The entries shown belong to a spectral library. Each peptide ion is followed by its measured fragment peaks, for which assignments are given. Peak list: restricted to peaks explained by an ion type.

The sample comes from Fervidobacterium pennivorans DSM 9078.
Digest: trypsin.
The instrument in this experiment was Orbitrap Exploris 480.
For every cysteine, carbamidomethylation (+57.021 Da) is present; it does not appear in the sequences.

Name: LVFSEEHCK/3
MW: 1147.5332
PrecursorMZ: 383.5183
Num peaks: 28
120.081 100 imm. F
129.102 12 y1-H2O
130.086 4 y1-NH3
147.112 7 y1
185.165 41 a2
207.113 12 int. FS-CO
213.160 5 b2
219.149 11 int. VF-CO
235.108 5 int. FS
247.145 2 int. VF
278.118 1 y4-H2O^2
289.133 3 y2-H2O
298.098 4 int. HC
307.144 12 y2
342.639 3 y5-H2O^2
395.161 8 y6^2
444.200 9 y3
459.696 2 y7-H2O^2
468.695 9 y7^2
483.181 4 int. SEEH
555.236 2 y4-H2O
556.181 2 int. EEHC
573.244 8 y4
684.269 3 y5-H2O
702.287 10 y5
771.302 2 y6-H2O
789.318 35 y6
936.387 5 y7
Estimated confidence: very high

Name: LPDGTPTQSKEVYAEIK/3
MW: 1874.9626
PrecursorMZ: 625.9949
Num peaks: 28
129.102 100 y1-H2O
130.086 24 y1-NH3
136.076 35 imm. Y
147.113 68 y1
183.149 19 a2
211.144 10 b2
242.186 8 y2-H2O
260.197 35 y2
270.109 10 int. PDG
371.156 18 int. PDGT
460.277 7 y4
588.300 41 y16^3
623.338 11 y5
687.863 5 y12-H2O^2
688.365 6 y12-NH3^2
696.871 49 y12^2
722.408 11 y6
747.394 6 y13^2
766.903 6 y14-H2O^2
775.907 20 y14^2
824.914 8 y15-NH3^2
833.421 39 y15^2
851.447 22 y7
872.939 5 y16-H2O^2
881.947 16 y16^2
979.546 7 y8
1066.580 15 y9
1392.739 13 y12
Estimated confidence: very high

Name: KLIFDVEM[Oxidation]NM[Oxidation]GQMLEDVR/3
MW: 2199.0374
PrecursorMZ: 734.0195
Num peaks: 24
120.081 67 imm. F
175.119 34 y1
199.180 15 int. LI-CO
227.175 10 int. LI
242.186 9 b2
262.086 9 int. M[Oxidation]N
274.187 100 y2
337.258 7 b3-H2O
355.270 18 b3
376.186 6 int. IFD
389.214 13 y3
502.338 10 b4
518.256 30 y4
617.367 14 b5
627.295 7 b10^2
631.341 43 y5
716.438 17 b6
762.381 66 y6
845.477 17 b7
890.445 17 y7
930.430 11 y8-NH3
947.461 73 y8
1030.503 6 y9-CH4SO
1106.562 13 b9
Estimated confidence: very high

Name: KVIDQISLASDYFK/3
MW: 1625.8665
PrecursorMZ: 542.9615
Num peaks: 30
120.081 64 imm. F
129.102 100 y1-H2O
130.086 16 y1-NH3
136.076 64 imm. Y
147.113 28 y1
157.133 19 int. LA-CO
173.128 32 int. IS-CO
183.112 9 int. IS-H2O
185.129 11 int. LA
201.123 22 int. IS
244.094 10 int. DQ
274.102 8 int. ASD
294.181 26 y2
341.255 8 b3
357.174 15 int. IDQ
366.128 11 int. SDY
456.288 10 b4
457.239 14 y3
522.265 16 y9^2
566.328 7 b5-H2O
567.315 16 b5-NH3
572.272 8 y4
584.340 40 b5
659.300 29 y5
697.436 10 b6
730.340 47 y6
766.450 12 b7-H2O
784.460 12 b7
843.424 24 y7
930.453 30 y8
Estimated confidence: very high

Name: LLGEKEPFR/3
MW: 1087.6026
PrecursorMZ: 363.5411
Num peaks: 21
120.081 35 imm. F
158.092 6 y1-NH3
175.119 43 y1
199.180 59 a2
210.124 7 y3^2
227.176 7 b2
315.164 5 int. GEK
330.180 6 y5-NH3^2
338.693 19 y5^2
394.208 10 y6-H2O^2
402.212 8 y3-NH3
419.240 100 y3
431.725 37 y7^2
444.208 12 int. GEKE
488.268 25 y8^2
530.272 12 y4-H2O
548.282 52 y4
676.376 37 y5
749.428 11 b7-H2O
805.422 6 y6
862.439 19 y7
Estimated confidence: very high